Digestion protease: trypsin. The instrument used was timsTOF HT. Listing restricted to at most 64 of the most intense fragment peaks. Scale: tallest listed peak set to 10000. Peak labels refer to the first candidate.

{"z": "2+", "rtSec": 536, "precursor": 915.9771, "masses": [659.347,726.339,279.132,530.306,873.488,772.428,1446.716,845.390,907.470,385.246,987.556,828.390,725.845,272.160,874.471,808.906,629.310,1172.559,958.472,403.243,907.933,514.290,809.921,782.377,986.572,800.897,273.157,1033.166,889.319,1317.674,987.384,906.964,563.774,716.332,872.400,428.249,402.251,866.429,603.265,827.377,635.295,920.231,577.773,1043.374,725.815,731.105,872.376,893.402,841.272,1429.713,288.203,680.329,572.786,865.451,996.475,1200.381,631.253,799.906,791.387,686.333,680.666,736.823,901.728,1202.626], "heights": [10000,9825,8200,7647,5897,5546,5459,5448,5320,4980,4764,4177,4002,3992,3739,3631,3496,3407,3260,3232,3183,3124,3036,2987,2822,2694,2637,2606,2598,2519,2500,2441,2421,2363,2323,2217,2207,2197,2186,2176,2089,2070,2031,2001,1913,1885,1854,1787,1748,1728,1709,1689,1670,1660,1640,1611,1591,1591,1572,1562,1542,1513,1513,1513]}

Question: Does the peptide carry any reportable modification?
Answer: No.

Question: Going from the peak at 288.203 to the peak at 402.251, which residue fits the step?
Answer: A residue mass of 114.043, that of asparagine (N), matches the observed gap of 114.048.

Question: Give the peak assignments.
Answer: 288.203 (y2) | 402.251 (y3) | 530.306 (y4) | 659.347 (y5) | 772.428 (y6) | 873.488 (y7) | 986.572 (y8) | 1202.626 (y10) | 1317.674 (y11) | 1446.716 (y12) | 808.906 (y14++) | 865.451 (y15++) | 272.160 (b3) | 385.246 (b4) | 514.290 (b5) | 629.310 (b6) | 845.390 (b8) | 958.472 (b9) | 1429.713 (b13) | 799.906 (y14-H2O++) | 827.377 (b8-H2O) | 906.964 (p-H2O++) | 907.470 (p-NH3++)

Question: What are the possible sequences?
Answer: TIGIEDSELTLEQNLR
Match probability: 0.99

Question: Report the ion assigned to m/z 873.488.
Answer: The signal at m/z 873.488 corresponds to y7, namely the last 7 residues (TLEQNLR), charge 1+.

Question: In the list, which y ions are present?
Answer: y2, y3, y4, y5, y6, y7, y8, y10, y11, y12, y14 and y15.

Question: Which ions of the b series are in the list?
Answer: b3, b4, b5, b6, b8, b9 and b13.

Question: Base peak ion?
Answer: mz=659.347; ion=y5; description=the last 5 residues (EQNLR), charge 1+